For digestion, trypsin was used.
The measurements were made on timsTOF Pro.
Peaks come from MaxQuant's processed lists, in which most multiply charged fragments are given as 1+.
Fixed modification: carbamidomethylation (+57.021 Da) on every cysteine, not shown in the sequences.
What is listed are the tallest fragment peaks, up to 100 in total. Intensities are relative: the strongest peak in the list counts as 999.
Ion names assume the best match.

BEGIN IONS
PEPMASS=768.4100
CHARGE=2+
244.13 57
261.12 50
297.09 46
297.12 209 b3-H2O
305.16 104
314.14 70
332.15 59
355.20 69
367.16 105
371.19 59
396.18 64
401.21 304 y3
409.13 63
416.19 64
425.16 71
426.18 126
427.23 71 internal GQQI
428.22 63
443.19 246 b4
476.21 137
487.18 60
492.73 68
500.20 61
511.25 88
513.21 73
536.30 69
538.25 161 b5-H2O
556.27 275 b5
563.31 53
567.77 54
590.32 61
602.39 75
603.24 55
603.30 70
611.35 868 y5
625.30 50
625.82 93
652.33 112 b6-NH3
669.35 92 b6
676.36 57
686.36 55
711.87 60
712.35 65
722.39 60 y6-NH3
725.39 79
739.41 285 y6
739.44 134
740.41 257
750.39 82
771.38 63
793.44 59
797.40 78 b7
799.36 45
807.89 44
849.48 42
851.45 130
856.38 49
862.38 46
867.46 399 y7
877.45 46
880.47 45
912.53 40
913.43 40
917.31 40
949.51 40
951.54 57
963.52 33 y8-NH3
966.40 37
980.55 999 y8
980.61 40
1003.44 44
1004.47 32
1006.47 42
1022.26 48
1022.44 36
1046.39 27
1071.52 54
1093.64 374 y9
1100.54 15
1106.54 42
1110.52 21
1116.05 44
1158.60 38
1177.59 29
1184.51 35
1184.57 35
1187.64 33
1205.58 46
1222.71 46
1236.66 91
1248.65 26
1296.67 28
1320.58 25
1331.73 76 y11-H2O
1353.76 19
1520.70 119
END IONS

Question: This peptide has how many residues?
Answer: A total of 13 residues.

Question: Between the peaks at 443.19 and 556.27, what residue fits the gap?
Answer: The peaks are 113.08 apart, matching leucine or isoleucine (L/I) with residue mass 113.08.

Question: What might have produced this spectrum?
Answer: EGQQILQQPLPER, probability 99%